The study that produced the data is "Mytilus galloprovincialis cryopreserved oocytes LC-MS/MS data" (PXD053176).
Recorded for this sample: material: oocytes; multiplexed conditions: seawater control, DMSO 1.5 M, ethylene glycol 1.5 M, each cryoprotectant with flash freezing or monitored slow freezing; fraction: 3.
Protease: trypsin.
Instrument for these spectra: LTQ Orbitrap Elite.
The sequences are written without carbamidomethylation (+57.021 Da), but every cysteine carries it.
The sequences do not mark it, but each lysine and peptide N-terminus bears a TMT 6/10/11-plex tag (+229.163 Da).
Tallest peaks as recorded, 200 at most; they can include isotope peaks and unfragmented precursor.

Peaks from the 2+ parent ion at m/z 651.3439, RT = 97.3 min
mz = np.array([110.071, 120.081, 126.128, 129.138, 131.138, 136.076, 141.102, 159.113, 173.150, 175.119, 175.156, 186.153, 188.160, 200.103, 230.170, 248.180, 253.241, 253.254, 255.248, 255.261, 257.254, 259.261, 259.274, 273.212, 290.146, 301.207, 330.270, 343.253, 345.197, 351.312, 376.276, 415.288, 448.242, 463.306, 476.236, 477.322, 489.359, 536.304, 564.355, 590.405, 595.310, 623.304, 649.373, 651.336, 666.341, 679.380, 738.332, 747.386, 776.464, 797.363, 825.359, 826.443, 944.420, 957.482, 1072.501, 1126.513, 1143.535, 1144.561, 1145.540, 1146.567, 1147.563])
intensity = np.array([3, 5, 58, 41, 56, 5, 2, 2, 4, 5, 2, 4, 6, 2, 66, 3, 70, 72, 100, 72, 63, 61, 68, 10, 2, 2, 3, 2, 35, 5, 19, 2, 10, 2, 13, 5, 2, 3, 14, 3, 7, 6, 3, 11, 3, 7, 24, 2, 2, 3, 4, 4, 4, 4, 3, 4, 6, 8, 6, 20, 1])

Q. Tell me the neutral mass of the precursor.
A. It is 1300.673 Da, since (m/z − 1.00728) × 2 gives that value.

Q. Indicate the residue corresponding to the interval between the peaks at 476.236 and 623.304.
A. The difference is 147.068, which corresponds to phenylalanine (F), residue mass 147.068.

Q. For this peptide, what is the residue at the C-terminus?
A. Lysine, K.

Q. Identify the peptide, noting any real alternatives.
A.
1. DMFDSTK [99%]

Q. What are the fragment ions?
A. 120.081 = imm. F, 126.128 = reporter ion, 129.138 = reporter ion, 131.138 = reporter ion, 230.170 = whole tag, 345.197 = b1, 376.276 = y1, 448.242 = a2, 476.236 = b2, 477.322 = y2, 564.355 = y3, 595.310 = a3, 623.304 = b3, 679.380 = y4, 738.332 = b4, 797.363 = a5, 825.359 = b5, 826.443 = y5, 957.482 = y6